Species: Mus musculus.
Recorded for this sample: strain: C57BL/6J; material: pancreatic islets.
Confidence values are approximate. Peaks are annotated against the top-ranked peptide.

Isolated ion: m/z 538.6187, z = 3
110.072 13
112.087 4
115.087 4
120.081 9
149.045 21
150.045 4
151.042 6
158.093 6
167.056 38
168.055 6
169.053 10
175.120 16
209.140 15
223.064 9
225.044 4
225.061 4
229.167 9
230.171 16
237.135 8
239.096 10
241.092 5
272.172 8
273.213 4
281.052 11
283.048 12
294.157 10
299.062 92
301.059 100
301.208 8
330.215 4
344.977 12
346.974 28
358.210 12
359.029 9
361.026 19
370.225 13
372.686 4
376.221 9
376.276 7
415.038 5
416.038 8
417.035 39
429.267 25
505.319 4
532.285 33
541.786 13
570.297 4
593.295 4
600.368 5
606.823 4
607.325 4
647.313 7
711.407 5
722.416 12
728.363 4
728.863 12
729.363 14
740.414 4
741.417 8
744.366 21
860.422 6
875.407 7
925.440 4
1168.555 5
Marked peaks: {"imm. R-NH3": 112.09, "y1-NH3": 158.09, "y1": 175.12, "cleaved tag": 230.17, "a1": 273.21, "b1": 301.21, "b5++": 370.23, "y7++": 372.69, "b2": 429.27, "y5": 532.29, "b8++": 541.79, "b9++": 570.30, "y11++": 593.30, "y6": 647.31, "b5-NH3": 722.42, "y7": 744.37, "y8": 875.41, "y11-NH3": 1168.56}
Best candidate: (tmt)-AQPGRMPN(deam)GTQAR
Estimated confidence: 99%
Theoretical neutral mass: 1612.8307 Da
Precursor mass error: +2.2 ppm
Source protein: Sushi domain-containing protein 2 (Susd2, Q9DBX3)
Precursor neutral mass: 1612.834 Da
Stretches of unproven order: P3-R5, T10-A12